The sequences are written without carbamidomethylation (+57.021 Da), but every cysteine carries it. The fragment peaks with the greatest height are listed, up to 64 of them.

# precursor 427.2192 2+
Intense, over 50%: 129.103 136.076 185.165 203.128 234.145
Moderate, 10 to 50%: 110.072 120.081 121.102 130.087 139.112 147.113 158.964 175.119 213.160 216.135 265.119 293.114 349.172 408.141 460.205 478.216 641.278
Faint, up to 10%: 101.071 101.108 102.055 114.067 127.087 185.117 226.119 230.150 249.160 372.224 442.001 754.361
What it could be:
1) VIYEDSK (confidence 0.99)
Monoisotopic mass: 852.4229 Da
Matched intensity: 70%
Backbone bonds with an ion: 6 of 6
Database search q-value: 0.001
Residues whose order the peaks leave open: none
Peak annotations: 185.17 (a2), 234.15 (y2), 136.08 (immonium Y), 129.10 (y1-H2O), 641.28 (y5), 349.17 (y3), 147.11 (y1), 130.09 (y1-NH3), 265.12 (int YE-CO), 478.22 (y4), 293.11 (int YE), 408.14 (int YED), 213.16 (b2), 216.14 (y2-H2O), 460.21 (y4-H2O), 101.11 (immonium K), 754.36 (y6), 102.06 (immonium E)

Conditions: The sample material stems from Rattus norvegicus. Sample conditions: method: nanoLC-MS/MS, data-dependent acquisition, label-free. For digestion, trypsin was used.